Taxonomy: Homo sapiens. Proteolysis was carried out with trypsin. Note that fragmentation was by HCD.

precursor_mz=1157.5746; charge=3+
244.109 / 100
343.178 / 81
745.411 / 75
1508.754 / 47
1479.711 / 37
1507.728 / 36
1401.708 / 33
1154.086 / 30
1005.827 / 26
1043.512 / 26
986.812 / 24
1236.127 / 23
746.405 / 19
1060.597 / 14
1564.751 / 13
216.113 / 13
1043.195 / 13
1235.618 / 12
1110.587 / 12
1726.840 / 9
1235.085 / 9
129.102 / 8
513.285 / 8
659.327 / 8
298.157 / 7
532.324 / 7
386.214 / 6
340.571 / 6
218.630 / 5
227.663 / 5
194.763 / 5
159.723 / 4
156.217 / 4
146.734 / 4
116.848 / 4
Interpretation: GWVLGPNNYYSFASQQQKPEDTTIPSTELAK as its M+1 isotope [30%]; GWVLGPNNYYSFASQQQ(+0.98)KPEDTTIPSTELAK [10%]; GWVLGPNNYYSFASQQ(+0.98)QKPEDTTIPSTELAK [10%]; GWVLGPNNYYSFASQ(+0.98)QQKPEDTTIPSTELAK [10%]
Fragment assignments (top candidate): [(244.109, "b2"), (343.178, "b3"), (745.411, "y7"), (1507.728, "y27++"), (1401.708, "y13"), (1060.597, "y10"), (216.113, "a2"), (129.102, "y1-H2O"), (513.285, "b5")]